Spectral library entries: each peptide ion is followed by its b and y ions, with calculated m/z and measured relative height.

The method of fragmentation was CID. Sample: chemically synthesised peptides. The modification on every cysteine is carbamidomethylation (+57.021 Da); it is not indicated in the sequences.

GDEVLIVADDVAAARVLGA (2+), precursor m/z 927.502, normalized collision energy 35
359.229 20 y4+
471.772 20 y10++
514.251 60 b5+
515.330 100 y5+
529.285 10 y11++
586.367 100 y6+
614.338 20 y13++
627.335 80 b6+
657.404 100 y7+
727.422 20 y15++
748.391 939 b15++
776.956 60 y16++
797.925 999 b16++
827.510 140 y9+
841.478 20 y17++
854.467 509 b17++
882.978 599 b18++
898.991 60 y18++
912.467 60 b9+
942.537 20 y10+
1027.494 30 b10+
1057.564 130 y11+
1126.563 10 b11+
1197.600 80 b12+
1268.637 130 b13+
1339.674 120 b14+
1340.753 30 y14+
1495.775 130 b15+
1594.844 110 b16+

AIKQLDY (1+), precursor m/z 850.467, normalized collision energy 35
297.108 42 y2+
313.223 42 b3+
441.282 416 b4+
538.251 166 y4+
554.366 444 b5+
666.346 527 y5+
669.393 999 b6+

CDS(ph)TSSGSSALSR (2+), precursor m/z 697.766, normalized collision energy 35
262.151 310 y2+
276.065 240 b2+
310.672 30 y6++
339.182 20 y7++
375.235 300 y3+
382.698 30 y8++
426.215 60 y9++
443.063 110 b3+
446.272 619 y4+
476.738 80 y10++
533.304 529 y5+
544.111 60 b4+
560.238 40 y11++
617.751 140 y12++
620.336 470 y6+
631.143 639 b5+
677.358 999 y7+
718.175 30 b6+
764.390 779 y8+
775.196 60 b7+
851.422 659 y9+
862.228 70 b8+
949.260 50 b9+
952.469 250 y10+
1020.298 30 b10+
1119.468 160 y11+
1133.382 70 b11+
1220.414 30 b12+
1234.495 10 y12+

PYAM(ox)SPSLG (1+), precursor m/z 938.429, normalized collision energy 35
276.155 20 y3+
332.160 140 b3+
373.208 130 y4+
460.240 180 y5+
479.196 370 b4+
566.228 559 b5+
607.276 90 y6+
663.281 160 b6+
678.313 250 y7+
750.313 130 b7+
841.376 20 y8+
863.397 999 b8+

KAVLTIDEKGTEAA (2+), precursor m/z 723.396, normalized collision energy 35
299.208 30 b3+
371.229 10 b7++
391.182 20 y4+
412.292 130 b4+
448.204 10 y5+
499.798 20 b9++
513.340 80 b5+
517.754 20 y10++
528.308 30 b10++
574.296 20 y11++
576.299 180 y6+
578.832 60 b11++
623.830 50 y12++
626.424 200 b6+
643.354 240 b12++
659.348 80 y13++
678.872 769 b13++
705.341 999 y7+
741.451 120 b7+
820.368 180 y8+
870.493 70 b8+
933.452 100 y9+
998.588 80 b9+
1034.500 210 y10+
1055.609 30 b10+
1147.584 120 y11+
1156.657 40 b11+
1246.652 120 y12+
1285.700 20 b12+
1317.690 40 y13+

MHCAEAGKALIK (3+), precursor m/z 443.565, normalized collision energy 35
147.113 60 y1+
260.197 30 y2+
269.107 400 b2+
286.710 10 y5++
315.221 50 y6++
350.739 300 y7++
373.281 20 y3+
415.261 10 y8++
429.137 50 b3+
450.779 10 y9++
478.707 40 b9++
500.174 50 b4+
530.795 999 y10++
535.250 150 b10++
572.413 20 y5+
591.792 180 b11++
599.324 679 y11++
629.434 250 y6+
700.254 100 b6+
757.276 40 b7+
829.514 20 y8+
885.371 10 b8+

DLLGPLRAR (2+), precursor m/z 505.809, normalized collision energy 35
175.119 30 y1+
229.118 50 b2+
246.156 10 y2+
306.701 30 y5++
335.211 70 y6++
342.202 10 b3+
383.235 40 b7++
391.753 100 y7++
399.224 20 b4+
448.295 999 y8++
496.277 70 b5+
609.361 20 b6+
612.394 30 y5+
669.415 50 y6+
765.462 60 b7+
782.500 10 y7+
836.499 30 b8+

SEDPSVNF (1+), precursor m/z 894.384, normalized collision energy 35
332.109 10 b3+
516.194 30 b5+
563.282 470 y5+
615.262 999 b6+
678.309 230 y6+
729.305 480 b7+

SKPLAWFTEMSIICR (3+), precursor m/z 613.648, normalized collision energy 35
175.119 11 y1+
216.134 101 b2+
224.620 22 y3++
249.158 22 b5++
281.163 22 y4++
324.679 56 y5++
335.150 247 y2+
342.197 22 b6++
390.199 67 y6++
415.732 56 b7++
426.271 34 b4+
448.234 999 y3+
454.720 34 y7++
466.255 79 b8++
497.308 101 b5+
505.244 79 y8++
530.777 90 b9++
561.318 303 y4+
578.778 236 y9++
596.297 517 b10++
639.813 146 b11++
648.350 393 y5+
671.818 123 y10++
683.388 180 b6+
696.355 382 b12++
707.336 67 y11++
752.897 168 b13++
763.878 34 y12++
779.390 157 y6+
812.405 247 y13++
830.456 90 b7+
832.912 67 b14++
876.452 22 y14++
908.433 67 y7+
931.504 79 b8+
1009.481 34 y8+
1060.546 34 b9+
1191.587 34 b10+
1278.619 22 b11+

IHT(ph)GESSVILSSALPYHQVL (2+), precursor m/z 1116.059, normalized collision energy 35
432.164 50 b3+
489.186 30 b4+
496.288 130 y4+
557.798 60 y10++
602.784 30 b11++
614.340 30 y11++
618.228 180 b5+
646.300 30 b12++
681.819 60 b13++
705.260 40 b6+
720.417 50 y13++
738.361 140 b14++
756.404 999 y6+
786.887 50 b15++
792.292 90 b7+
807.448 110 y15++
868.419 60 b16++
869.488 350 y7+
871.970 70 y16++
891.361 220 b8+
900.481 100 y17++
936.948 100 b17++
940.525 140 y8+
990.988 70 y18++
1000.977 160 b18++
1004.445 450 b9+
1027.557 310 y9+
1050.512 340 b19++
1059.517 330 y19++
1117.529 20 b10+
1204.561 70 b11+
1227.673 330 y11+
1291.593 60 b12+
1340.757 310 y12+
1362.630 120 b13+
1439.826 80 y13+
1475.714 759 b14+
1526.858 90 y14+
1572.767 20 b15+
1613.890 120 y15+
1735.830 30 b16+
1742.932 30 y16+
1799.954 110 y17+
1872.889 20 b17+
1980.968 50 y18+

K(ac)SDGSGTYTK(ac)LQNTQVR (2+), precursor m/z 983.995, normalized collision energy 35
373.172 60 b3+
402.246 140 y3+
430.193 20 b4+
503.294 290 y4+
514.796 10 y8++
517.225 60 b5+
555.259 10 b10++
565.320 10 y9++
574.247 30 b6+
617.337 619 y5+
646.852 20 y10++
675.294 80 b7+
675.830 20 b12++
697.375 20 y11++
725.886 10 y12++
745.395 999 y6+
769.402 20 y13++
797.913 90 y14++
838.358 170 b8+
847.405 50 b15++
855.426 140 y15++
858.479 939 y7+
898.942 20 y16++
939.405 120 b9+
1028.585 460 y8+
1109.511 180 b10+
1129.632 599 y9+
1222.595 230 b11+
1292.696 400 y10+
1350.654 200 b12+
1393.743 110 y11+
1450.765 240 y12+
1464.697 100 b13+
1537.797 50 y13+
1565.744 60 b14+
1594.818 100 y14+
1693.803 40 b15+
1709.845 30 y15+
1792.871 120 b16+